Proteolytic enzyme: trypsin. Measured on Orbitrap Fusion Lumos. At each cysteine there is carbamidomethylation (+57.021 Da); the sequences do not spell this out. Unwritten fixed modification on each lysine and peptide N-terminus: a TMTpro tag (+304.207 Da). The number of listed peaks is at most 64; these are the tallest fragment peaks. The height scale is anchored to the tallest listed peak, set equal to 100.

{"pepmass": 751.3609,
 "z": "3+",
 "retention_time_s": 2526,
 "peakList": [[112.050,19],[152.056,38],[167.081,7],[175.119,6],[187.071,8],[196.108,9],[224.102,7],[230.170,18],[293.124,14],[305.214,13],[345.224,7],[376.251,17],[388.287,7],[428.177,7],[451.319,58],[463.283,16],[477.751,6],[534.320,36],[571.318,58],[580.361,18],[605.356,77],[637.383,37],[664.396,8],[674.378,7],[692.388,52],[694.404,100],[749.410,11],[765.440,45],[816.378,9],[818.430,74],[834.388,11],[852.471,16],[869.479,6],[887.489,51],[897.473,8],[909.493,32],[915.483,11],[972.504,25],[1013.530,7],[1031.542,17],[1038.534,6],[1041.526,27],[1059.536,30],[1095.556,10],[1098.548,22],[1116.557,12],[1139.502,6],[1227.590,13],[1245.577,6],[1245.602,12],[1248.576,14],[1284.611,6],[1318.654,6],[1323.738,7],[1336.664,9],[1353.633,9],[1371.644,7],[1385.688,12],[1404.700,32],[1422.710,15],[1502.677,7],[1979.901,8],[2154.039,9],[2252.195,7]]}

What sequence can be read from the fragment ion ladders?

With a charge of 3+, the precursor at m/z 751.3609 amounts to 2251.061 Da as a neutral molecule.

y-ion ladder, read starting at the C-terminus, from H2O plus a proton (19.018):
y1 451.319: +432.301 = K(+304.21)
y2 580.361: +129.042 = E
y3 637.383: +57.022 = G
y4 694.404: +57.021 = G
y5 765.440: +71.036 = A
y6 852.471: +87.031 = S
y7 909.493: +57.022 = G
y8 1038.534: +129.041 = E
y9 1095.556: +57.022 = G
y(n) 1336.664: +241.108 = a gap, left open
Beyond the last y ion, up to the whole peptide (MH+): 915.40 = a gap, left open

b ladder, starting at 1.007 for a proton, read from the N-terminus:
b1 376.251: +375.244 = A with the terminal +304.21
b2 463.283: +87.032 = S
b3 534.320: +71.037 = A
b4 605.356: +71.036 = A
b5 692.388: +87.032 = S
b6 749.410: +57.022 = G

Between the cleavages of b 749.410 and y 1336.664, by the precursor mass: 167.00 = S(+79.97)

From these steps alone: ASAASGS[+79.9663][gap 241.108]GEGSAGGEK.

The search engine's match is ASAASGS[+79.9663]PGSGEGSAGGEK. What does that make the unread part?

The gap of 241.108 is PGS, calculated 241.106.
The peptide's calculated mass is 2251.061 Da.

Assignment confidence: near certain
Fragment assignments:
187.071 int(GE)
305.214 intact tag
376.251 b1
428.177 int(PGSGE)
451.319 y1
463.283 b2
534.320 b3
580.361 y2
605.356 b4
637.383 y3
664.396 a5
674.378 b5-H2O
692.388 b5
694.404 y4
749.410 b6
765.440 y5
818.430 b7-H3PO4
852.471 y6
909.493 y7
915.483 b8-H3PO4
972.504 b9-H3PO4
1038.534 y8
1059.536 b10-H3PO4
1095.556 y9
1116.557 b11-H3PO4
1139.502 b10-H2O
1245.602 b12-H3PO4
1318.654 y12-H2O
1336.664 y12